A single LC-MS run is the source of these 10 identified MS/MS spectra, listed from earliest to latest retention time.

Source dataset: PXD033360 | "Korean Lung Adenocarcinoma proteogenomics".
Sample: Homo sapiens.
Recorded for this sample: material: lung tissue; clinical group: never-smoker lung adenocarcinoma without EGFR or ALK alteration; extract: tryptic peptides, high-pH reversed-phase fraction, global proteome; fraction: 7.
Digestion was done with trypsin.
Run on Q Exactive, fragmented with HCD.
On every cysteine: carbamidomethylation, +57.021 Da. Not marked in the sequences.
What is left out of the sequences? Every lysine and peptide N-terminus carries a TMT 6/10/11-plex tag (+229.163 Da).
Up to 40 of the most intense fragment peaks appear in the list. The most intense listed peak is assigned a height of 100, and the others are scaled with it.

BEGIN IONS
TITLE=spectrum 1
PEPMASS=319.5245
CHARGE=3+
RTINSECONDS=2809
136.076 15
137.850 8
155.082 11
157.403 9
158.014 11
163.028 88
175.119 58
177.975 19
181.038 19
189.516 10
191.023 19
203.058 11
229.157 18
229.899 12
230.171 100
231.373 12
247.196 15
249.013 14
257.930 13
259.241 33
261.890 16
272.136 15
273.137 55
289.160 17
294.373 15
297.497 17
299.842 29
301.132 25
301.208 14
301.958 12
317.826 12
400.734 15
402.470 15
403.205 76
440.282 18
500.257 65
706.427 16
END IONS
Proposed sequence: ARPGGNR
How sure: very likely, 95%
Annotation: {"175.119": "y_1 +R", "289.160": "y_2 +N", "403.205": "y_4 +GG", "500.257": "y_5 +P", "301.208": "b_1 +A", "229.157": "b_2(2+) +R", "272.136": "y_2-NH3", "440.282": "b_2-NH3", "230.171": "intact tag"}

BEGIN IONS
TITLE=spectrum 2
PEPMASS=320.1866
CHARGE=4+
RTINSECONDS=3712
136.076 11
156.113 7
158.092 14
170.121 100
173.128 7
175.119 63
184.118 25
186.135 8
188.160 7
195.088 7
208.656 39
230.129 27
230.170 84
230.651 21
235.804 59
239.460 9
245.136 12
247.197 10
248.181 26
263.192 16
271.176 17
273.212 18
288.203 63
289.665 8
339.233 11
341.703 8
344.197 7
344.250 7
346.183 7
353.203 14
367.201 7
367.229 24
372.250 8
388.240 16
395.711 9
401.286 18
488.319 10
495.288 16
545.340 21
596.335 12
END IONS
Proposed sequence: HQTHGSLLR
How sure: near certain, 99%
Annotation: {"175.119": "y_1 +R", "288.203": "y_2 +L", "401.286": "y_3 +L", "488.319": "y_4 +S", "545.340": "y_5 +G", "341.703": "y_6(2+) +H", "367.229": "b_1 +H", "184.118": "b_1(2+)", "495.288": "b_2 +Q", "596.335": "b_3 +T", "367.201": "b_4(2+) +H", "245.136": "b_4(3+)", "395.711": "b_5(2+) +G", "158.092": "y_1-NH3", "271.176": "y_2-NH3", "289.665": "b_3-H2O(2+)", "339.233": "a_1", "230.170": "intact tag"}

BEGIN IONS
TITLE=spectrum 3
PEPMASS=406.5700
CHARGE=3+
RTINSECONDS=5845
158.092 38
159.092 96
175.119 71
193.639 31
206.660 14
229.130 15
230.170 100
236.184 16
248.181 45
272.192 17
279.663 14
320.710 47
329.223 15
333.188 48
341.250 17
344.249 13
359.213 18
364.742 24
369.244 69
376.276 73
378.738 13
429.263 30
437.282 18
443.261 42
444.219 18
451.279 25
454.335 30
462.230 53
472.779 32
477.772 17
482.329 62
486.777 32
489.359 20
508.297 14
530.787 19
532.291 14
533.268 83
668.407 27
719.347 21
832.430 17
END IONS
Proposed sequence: RLWAESAR
How sure: near certain, 99%
Annotation: {"175.119": "y_1 +R", "333.188": "y_3 +SA", "462.230": "y_4 +E", "533.268": "y_5 +A", "719.347": "y_6 +W", "832.430": "y_7 +L", "193.639": "b_1(2+) +R", "378.738": "b_4(2+) +LWA", "443.261": "b_5(2+) +E", "486.777": "b_6(2+) +S", "158.092": "y_1-NH3", "229.130": "y_2-NH3", "444.219": "y_4-H2O", "482.329": "b_2-NH3", "668.407": "b_3-NH3", "477.772": "b_6-H2O(2+)", "159.092": "immonium W", "230.170": "intact tag"}

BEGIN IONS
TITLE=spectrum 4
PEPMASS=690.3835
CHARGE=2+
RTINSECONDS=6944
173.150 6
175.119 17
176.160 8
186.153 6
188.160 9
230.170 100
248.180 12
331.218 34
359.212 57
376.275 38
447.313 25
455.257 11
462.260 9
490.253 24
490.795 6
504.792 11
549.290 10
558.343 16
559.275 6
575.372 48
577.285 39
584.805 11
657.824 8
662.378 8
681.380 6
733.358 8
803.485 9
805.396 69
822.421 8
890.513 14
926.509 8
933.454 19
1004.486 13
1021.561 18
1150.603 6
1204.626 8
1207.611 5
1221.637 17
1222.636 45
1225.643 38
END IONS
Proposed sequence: EMSIDQAK
How sure: near certain, 99%
Annotation: {"376.275": "y_1 +K", "447.313": "y_2 +A", "575.372": "y_3 +Q", "803.485": "y_5 +ID", "890.513": "y_6 +S", "1021.561": "y_7 +M", "359.212": "b_1 +E", "490.253": "b_2 +M", "577.285": "b_3 +S", "805.396": "b_5 +ID", "933.454": "b_6 +Q", "1004.486": "b_7 +A", "558.343": "y_3-NH3", "559.275": "b_3-H2O", "331.218": "a_1", "462.260": "a_2", "549.290": "a_3", "681.380": "precursor-H2O(2+)", "230.170": "intact tag"}

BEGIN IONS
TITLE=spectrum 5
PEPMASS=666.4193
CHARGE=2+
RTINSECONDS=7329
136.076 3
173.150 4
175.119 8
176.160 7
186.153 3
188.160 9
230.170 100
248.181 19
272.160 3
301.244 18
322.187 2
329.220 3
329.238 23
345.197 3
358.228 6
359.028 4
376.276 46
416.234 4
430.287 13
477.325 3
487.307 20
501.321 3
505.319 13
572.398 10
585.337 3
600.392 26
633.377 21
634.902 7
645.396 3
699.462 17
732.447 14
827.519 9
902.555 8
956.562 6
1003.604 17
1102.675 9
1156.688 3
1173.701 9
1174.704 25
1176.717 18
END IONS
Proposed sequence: VTGIVQEK
How sure: near certain, 99%
Annotation: {"376.276": "y_1 +K", "505.319": "y_2 +E", "633.377": "y_3 +Q", "732.447": "y_4 +V", "902.555": "y_6 +GI", "1003.604": "y_7 +T", "329.238": "b_1 +V", "430.287": "b_2 +T", "487.307": "b_3 +G", "600.392": "b_4 +I", "699.462": "b_5 +V", "827.519": "b_6 +Q", "956.562": "b_7 +E", "301.244": "a_1", "572.398": "a_4", "272.160": "internal TGI", "230.170": "intact tag"}

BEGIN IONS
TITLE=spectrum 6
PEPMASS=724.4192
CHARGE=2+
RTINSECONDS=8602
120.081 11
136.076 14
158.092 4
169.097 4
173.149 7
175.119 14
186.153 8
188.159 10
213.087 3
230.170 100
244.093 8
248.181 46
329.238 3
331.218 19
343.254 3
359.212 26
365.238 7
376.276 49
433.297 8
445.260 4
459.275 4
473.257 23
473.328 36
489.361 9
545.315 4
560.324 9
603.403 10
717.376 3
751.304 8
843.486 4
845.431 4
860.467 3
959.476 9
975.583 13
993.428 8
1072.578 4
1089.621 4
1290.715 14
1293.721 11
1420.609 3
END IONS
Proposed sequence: ENPFQNLK
How sure: near certain, 99%
Annotation: {"376.276": "y_1 +K", "489.361": "y_2 +L", "603.403": "y_3 +N", "975.583": "y_6 +PFQ", "1089.621": "y_7 +N", "545.315": "y_7(2+)", "359.212": "b_1 +E", "473.257": "b_2 +N", "717.376": "b_4 +PF", "845.431": "b_5 +Q", "959.476": "b_6 +N", "1072.578": "b_7 +L", "331.218": "a_1", "445.260": "a_2", "120.081": "immonium F", "230.170": "intact tag"}

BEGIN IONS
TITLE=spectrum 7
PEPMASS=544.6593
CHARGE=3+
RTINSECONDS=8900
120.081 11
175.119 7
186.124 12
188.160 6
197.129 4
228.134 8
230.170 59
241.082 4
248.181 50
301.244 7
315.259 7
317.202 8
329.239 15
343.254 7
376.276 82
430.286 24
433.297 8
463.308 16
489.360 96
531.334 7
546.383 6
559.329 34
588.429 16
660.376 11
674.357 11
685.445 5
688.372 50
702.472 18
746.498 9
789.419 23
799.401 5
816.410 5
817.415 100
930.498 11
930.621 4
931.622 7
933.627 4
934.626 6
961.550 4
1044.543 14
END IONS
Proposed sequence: VTEEEINVLK
How sure: near certain, 99%
Annotation: {"376.276": "y_1 +K", "489.360": "y_2 +L", "588.429": "y_3 +V", "702.472": "y_4 +N", "329.239": "b_1 +V", "430.286": "b_2 +T", "559.329": "b_3 +E", "688.372": "b_4 +E", "817.415": "b_5 +E", "930.498": "b_6 +I", "1044.543": "b_7 +N", "685.445": "y_4-NH3", "799.401": "b_5-H2O", "301.244": "a_1", "531.334": "a_3", "660.376": "a_4", "789.419": "a_5", "228.134": "internal IN", "230.170": "intact tag"}

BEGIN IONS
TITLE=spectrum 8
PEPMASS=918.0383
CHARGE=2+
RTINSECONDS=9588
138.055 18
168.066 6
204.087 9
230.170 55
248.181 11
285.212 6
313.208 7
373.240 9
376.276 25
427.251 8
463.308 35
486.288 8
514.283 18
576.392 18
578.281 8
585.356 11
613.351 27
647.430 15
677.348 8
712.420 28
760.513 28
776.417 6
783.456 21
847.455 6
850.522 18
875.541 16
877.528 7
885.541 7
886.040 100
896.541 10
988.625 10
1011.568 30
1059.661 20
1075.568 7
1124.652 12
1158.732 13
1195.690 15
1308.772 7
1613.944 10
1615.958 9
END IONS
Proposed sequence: M[Oxidation]NSVVALDLAISK
How sure: near certain, 99%
Annotation: {"376.276": "y_1 +K", "463.308": "y_2 +S", "576.392": "y_3 +I", "647.430": "y_4 +A", "760.513": "y_5 +L", "875.541": "y_6 +D", "988.625": "y_7 +L", "1059.661": "y_8 +A", "1158.732": "y_9 +V", "578.281": "b_3 +M[Oxidation]NS", "677.348": "b_4 +V", "776.417": "b_5 +V", "847.455": "b_6 +A", "1075.568": "b_8 +LD", "427.251": "b_2-CH4SO", "514.283": "b_3-CH4SO", "613.351": "b_4-CH4SO", "712.420": "b_5-CH4SO", "783.456": "b_6-CH4SO", "896.541": "b_7-CH4SO", "1011.568": "b_8-CH4SO", "1124.652": "b_9-CH4SO", "1195.690": "b_10-CH4SO", "1308.772": "b_11-CH4SO", "886.040": "precursor-CH4SO(2+)", "230.170": "intact tag"}

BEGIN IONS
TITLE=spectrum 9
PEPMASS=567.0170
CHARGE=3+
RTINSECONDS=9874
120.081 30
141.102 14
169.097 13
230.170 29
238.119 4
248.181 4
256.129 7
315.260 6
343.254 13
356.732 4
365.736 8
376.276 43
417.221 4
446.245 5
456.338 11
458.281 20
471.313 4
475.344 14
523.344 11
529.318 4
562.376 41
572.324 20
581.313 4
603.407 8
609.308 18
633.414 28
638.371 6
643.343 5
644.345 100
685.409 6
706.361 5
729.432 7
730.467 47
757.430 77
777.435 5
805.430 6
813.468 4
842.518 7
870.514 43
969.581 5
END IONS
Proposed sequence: LDADLLVPASVK
How sure: near certain, 99%
Annotation: {"376.276": "y_1 +K", "475.344": "y_2 +V", "562.376": "y_3 +S", "633.414": "y_4 +A", "730.467": "y_5 +P", "365.736": "y_5(2+)", "343.254": "b_1 +L", "458.281": "b_2 +D", "529.318": "b_3 +A", "644.345": "b_4 +D", "757.430": "b_5 +L", "870.514": "b_6 +L", "969.581": "b_7 +V", "356.732": "y_5-H2O(2+)", "315.260": "a_1", "729.432": "a_5", "842.518": "a_6", "141.102": "internal PA-CO", "169.097": "internal PA", "238.119": "internal PAS-H2O", "256.129": "internal PAS", "230.170": "intact tag"}

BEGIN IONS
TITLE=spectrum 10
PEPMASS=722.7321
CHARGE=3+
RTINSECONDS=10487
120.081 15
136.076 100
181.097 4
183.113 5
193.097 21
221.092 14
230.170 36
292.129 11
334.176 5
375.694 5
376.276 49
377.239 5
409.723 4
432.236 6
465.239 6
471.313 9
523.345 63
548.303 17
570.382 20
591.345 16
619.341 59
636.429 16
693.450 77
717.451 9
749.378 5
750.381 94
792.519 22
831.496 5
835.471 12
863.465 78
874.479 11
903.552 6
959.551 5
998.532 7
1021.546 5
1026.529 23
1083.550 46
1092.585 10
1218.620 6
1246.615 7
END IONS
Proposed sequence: FGNAMLYGYQVGLFK
How sure: near certain, 99%
Annotation: {"376.276": "y_1 +K", "523.345": "y_2 +F", "636.429": "y_3 +L", "693.450": "y_4 +G", "792.519": "y_5 +V", "377.239": "b_1 +F", "548.303": "b_3 +GN", "619.341": "b_4 +A", "750.381": "b_5 +M", "863.465": "b_6 +L", "1026.529": "b_7 +Y", "1083.550": "b_8 +G", "1246.615": "b_9 +Y", "903.552": "y_6-NH3", "591.345": "a_4", "835.471": "a_6", "998.532": "a_7", "1218.620": "a_9", "193.097": "internal YG-CO", "221.092": "internal YG", "292.129": "internal YQ", "334.176": "internal LYG", "120.081": "immonium F", "136.076": "immonium Y", "230.170": "intact tag"}